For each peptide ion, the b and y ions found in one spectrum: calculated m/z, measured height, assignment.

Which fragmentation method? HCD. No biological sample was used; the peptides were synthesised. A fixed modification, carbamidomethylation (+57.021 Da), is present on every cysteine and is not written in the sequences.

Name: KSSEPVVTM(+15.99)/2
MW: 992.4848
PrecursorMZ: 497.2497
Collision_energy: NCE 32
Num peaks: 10
166.0532 999 y1
216.1343 40 b2
267.1009 759 y2
366.1693 60 y3
432.2089 140 b4
529.2617 50 b5
562.2905 50 y5
628.3301 260 b6
727.3985 310 b7
828.4462 70 b8

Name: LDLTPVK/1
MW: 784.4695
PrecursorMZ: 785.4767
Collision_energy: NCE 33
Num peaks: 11
147.1128 170 y1
229.1183 80 b2
246.1812 60 y2
342.2024 100 b3
343.2340 999 y3
443.2500 90 b4
444.2816 120 y4
540.3028 30 b5
557.3657 150 y5
639.3712 10 b6
672.3926 30 y6

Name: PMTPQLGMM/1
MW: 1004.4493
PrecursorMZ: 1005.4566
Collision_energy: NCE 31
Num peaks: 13
150.0583 50 y1
229.1005 150 b2
281.0988 40 y2
330.1482 370 b3
427.2010 50 b4
451.2043 100 y4
555.2595 250 b5
579.2629 70 y5
668.3436 210 b6
676.3157 999 y6
725.3651 70 b7
777.3633 160 y7
856.4056 110 b8

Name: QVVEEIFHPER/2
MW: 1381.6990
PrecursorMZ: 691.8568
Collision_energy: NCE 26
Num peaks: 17
175.1190 200 y1
228.1343 420 b2
327.2027 190 b3
401.2143 999 y3
528.7591 70 y8++
538.2732 579 y4
578.2933 400 y9++
585.2878 50 b5
685.3416 709 y5
698.3719 150 b6
798.4257 330 y6
845.4404 70 b7
927.4683 450 y7
982.4993 270 b8
1056.5109 829 y8
1155.5793 999 y9
1254.6477 50 y10

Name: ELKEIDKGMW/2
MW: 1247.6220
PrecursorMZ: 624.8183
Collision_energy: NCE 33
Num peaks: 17
205.0972 999 y1
243.1339 100 b2
336.1376 130 y2
371.2289 130 b3
500.2715 190 b4
503.7549 659 y8++
521.2541 250 y4
522.7733 70 b9++
560.2970 160 y9++
613.3555 70 b5
636.2810 390 y5
728.3825 80 b6
749.3651 380 y6
878.4077 599 y7
913.4989 140 b8
1006.5026 370 y8
1044.5394 170 b9

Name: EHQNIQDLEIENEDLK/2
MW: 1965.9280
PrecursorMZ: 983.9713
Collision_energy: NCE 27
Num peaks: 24
147.1128 158 y1
260.1969 368 y2
267.1088 999 b2
375.2238 184 y3
395.1674 579 b3
504.2664 131 y4
509.2103 237 b4
618.3093 289 y5
622.2944 447 b5
747.3519 500 y6
750.3529 158 b6
860.4360 473 y7
865.3799 184 b7
919.4500 421 y15++
978.4639 263 b8
989.4786 263 y8
1102.5626 394 y9
1107.5065 210 b9
1217.5896 473 y10
1220.5906 263 b10
1345.6482 631 y11
1458.7322 289 y12
1572.7751 552 y13
1700.8337 289 y14

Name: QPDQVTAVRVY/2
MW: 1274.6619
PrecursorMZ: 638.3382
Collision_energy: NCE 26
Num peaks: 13
182.0812 460 y1
281.1496 70 y2
341.1456 180 b3
437.2507 320 y3
536.3191 170 y4
547.8013 40 b10++
574.3090 50 y10++
607.3562 320 y5
669.3203 70 b6
708.4039 999 y6
807.4723 290 y7
935.5309 40 y8
1050.5579 80 y9

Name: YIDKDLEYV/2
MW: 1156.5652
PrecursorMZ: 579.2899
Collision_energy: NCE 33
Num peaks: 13
118.0863 809 y1
277.1547 290 b2
281.1496 999 y2
392.1816 200 b3
439.2187 40 b7++
520.2766 140 b4
635.3035 470 b5
748.3876 370 b6
766.3981 50 y6
877.4302 959 b7
881.4251 390 y7
994.5092 110 y8
1040.4935 130 b8

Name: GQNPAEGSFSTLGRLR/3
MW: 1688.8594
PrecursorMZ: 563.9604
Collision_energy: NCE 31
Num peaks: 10
175.1190 50 y1
186.0873 250 b2
300.1302 50 b3
518.7985 20 y9++
547.3093 180 y10++
611.8306 160 y11++
647.3491 180 y12++
695.8755 999 y13++
752.8970 609 y14++
758.3812 60 b15++

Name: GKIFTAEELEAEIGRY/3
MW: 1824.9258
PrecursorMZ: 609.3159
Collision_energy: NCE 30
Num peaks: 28
182.0812 40 y1
186.1237 70 b2
254.6475 20 y4++
299.2078 60 b3
338.1823 40 y2
354.6874 30 y6++
374.2054 50 b7++
395.2037 599 y3
438.7267 170 b8++
446.2762 30 b4
495.2687 90 b9++
508.2878 549 y4
547.3239 70 b5
559.7900 80 b10++
595.3086 20 b11++
618.3610 90 b6
637.3304 569 y5
708.3675 999 y6
747.4036 170 b7
764.3699 40 y13++
837.4101 629 y7
876.4462 529 b8
950.4942 110 y8
989.5302 130 b9
1079.5367 40 y9
1118.5729 50 b10
1189.6100 30 b11
1318.6525 40 b12

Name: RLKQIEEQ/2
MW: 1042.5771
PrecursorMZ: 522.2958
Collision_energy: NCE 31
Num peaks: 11
147.0764 579 y1
270.1924 130 b2
276.1190 160 y2
320.2187 100 b5++
384.7400 170 b6++
398.2874 230 b3
449.2613 380 b7++
526.3460 410 b4
639.4301 579 b5
768.4727 999 b6
897.5153 799 b7

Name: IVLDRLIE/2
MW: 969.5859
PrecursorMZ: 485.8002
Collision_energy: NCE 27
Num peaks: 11
148.0604 50 y1
213.1598 200 b2
261.1445 10 y2
355.7316 10 b6++
530.3297 30 y4
597.3719 20 b5
645.3566 110 y5
710.4559 80 b6
758.4407 999 y6
823.5400 50 b7
857.5091 190 y7

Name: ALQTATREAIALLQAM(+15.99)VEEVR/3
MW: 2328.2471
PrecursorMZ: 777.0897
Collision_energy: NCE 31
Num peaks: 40
175.1190 230 y1
185.1284 210 b2
274.1874 280 y2
313.1870 130 b3
389.6918 20 y6++
403.2299 240 y3
414.2347 40 b4
425.2104 40 y7++
436.2352 150 b8++
471.7538 500 b9++
485.2718 20 b5
489.2397 80 y8++
528.2958 679 b10++
532.2725 410 y4
545.7817 110 y9++
563.8144 809 b11++
602.3237 20 y10++
620.3564 200 b12++
631.3409 360 y5
676.8984 40 b13++
742.4206 40 b7
776.4463 140 b15++
778.3763 490 y6
849.4135 989 y7
871.4632 110 b8
872.4747 70 y15++
922.9986 20 y16++
942.5003 629 b9
958.5172 70 y17++
977.4720 999 y8
1009.0410 140 y18++
1055.5844 390 b10
1073.0703 80 y19++
1090.5562 370 y9
1126.6215 929 b11
1203.6401 100 y10
1239.7056 569 b12
1274.6772 90 y11
1352.7897 190 b13
1480.8481 50 b14

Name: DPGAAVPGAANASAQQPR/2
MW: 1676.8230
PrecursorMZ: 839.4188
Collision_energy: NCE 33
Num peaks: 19
213.0870 30 b2
270.1085 80 b3
272.1717 40 y2
341.1456 140 b4
412.1827 420 b5
511.2511 200 b6
584.2969 90 y12++
599.3260 20 y5
686.3580 40 y6
757.3951 20 y7
871.4380 30 y8
942.4752 60 y9
1013.5123 20 y10
1070.5337 60 y11
1150.5487 50 b14
1167.5865 999 y12
1266.6549 70 y13
1337.6920 50 y14
1465.7506 10 y16